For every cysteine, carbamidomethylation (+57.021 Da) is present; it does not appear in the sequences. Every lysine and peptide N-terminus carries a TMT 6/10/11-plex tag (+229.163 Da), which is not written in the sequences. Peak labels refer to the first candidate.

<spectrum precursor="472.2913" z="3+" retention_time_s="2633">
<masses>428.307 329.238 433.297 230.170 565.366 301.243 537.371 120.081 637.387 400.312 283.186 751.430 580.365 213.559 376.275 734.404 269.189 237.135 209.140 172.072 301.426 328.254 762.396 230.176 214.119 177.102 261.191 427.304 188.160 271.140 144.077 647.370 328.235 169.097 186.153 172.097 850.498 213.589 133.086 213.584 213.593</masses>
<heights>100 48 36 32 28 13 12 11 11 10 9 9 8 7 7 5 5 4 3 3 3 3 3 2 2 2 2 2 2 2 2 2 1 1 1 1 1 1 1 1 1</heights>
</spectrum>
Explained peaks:
120.081	imm F
144.077	NG-CO internal
172.072	NG internal
209.140	VH-CO internal
214.119	VN internal
230.170	cleaved tag
237.135	VH internal
271.140	VNG internal
283.186	b3²⁺
301.243	a1
329.238	b1
376.275	y1
400.312	a2
428.307	b2
433.297	y2
537.371	a3
565.366	b3
580.365	y3
637.387	y4
734.404	y5-NH3
751.430	y5
850.498	y6
Hits:
* VVHVNGFGK (confidence 99%)
Modifications: only the fixed ones; Theoretical neutral mass: 1413.8498 Da; Mass error: +1.6 ppm; Explained intensity: 89%; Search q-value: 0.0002; From protein: Dihydrolipoyl dehydrogenase, mitochondrial (Dld, O08749); Location: 147-155; Organism: Mus musculus

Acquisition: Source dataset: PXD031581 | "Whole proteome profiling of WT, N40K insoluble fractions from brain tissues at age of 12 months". Biological source: Mus musculus. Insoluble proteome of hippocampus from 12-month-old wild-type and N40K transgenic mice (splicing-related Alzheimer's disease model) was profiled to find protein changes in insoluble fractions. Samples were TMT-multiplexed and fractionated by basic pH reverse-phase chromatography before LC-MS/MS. Recorded for this sample: run type: fraction series; material: hippocampus; time: 12 months of age; extract: RIPA-insoluble fraction (8 M urea, 2% SDS); tmt mix: wild type and N40K transgenic; fraction: 28. Enzymatic digestion was performed using trypsin. MS instrument: Q Exactive HF | fragmentation: HCD.